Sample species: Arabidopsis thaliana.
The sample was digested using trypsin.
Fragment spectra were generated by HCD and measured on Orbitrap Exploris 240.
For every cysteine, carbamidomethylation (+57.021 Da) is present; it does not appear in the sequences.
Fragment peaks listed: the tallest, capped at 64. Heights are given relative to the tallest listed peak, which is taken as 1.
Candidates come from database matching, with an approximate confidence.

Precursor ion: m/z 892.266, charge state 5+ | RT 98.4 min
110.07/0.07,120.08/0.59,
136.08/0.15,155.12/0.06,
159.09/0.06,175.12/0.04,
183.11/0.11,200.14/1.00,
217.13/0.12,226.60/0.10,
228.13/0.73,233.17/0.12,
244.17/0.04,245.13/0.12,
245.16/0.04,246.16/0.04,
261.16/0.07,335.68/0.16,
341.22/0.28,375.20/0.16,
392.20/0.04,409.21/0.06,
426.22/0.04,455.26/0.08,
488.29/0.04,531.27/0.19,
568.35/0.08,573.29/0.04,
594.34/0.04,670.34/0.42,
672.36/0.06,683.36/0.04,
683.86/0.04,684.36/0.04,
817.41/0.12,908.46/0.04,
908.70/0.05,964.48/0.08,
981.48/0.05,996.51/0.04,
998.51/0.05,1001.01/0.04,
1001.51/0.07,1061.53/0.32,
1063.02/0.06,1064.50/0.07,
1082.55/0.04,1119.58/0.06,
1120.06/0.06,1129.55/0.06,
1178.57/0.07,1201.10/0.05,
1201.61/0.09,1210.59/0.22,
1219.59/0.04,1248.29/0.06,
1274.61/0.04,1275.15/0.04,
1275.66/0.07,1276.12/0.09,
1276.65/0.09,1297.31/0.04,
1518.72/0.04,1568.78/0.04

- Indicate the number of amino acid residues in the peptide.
  It has 36 residues.

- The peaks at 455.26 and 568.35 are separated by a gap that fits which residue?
  The distance between the peaks is 113.09, which fits the residue mass of leucine or isoleucine (L/I), 113.08.

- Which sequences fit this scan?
  - NLINLFIPFLHVEEETFYLENNQHQVTLPFFPFHNR 99%

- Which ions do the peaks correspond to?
  imm H: 110.07
imm F: 120.08
imm Y: 136.08
y1: 175.12
a2: 200.14
int(PF-CO): 217.13
b2: 228.13
int(LF-CO): 233.17
int(PF): 245.13
int(LF): 261.16
y5 2+: 335.68
b3: 341.22
int(NLF): 375.20
int(PFF): 392.20
y6 2+: 409.21
y3: 426.22
b4: 455.26
int(INLF): 488.29
y8 2+: 531.27
b5: 568.35
y4: 573.29
int(PFLHV): 594.34
y5: 670.34
y6: 817.41
y7: 964.48
y16 2+: 998.51
y8: 1061.53
y17 2+: 1063.02
y18 2+: 1119.58
y19 2+: 1201.10
y19 2+ iso1: 1201.61
y29 3+: 1210.59
y30 3+: 1248.29
y10: 1275.66
y10 iso1: 1276.65
y31 3+: 1297.31
y24 2+: 1518.72

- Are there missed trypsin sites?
  The peptide contains none.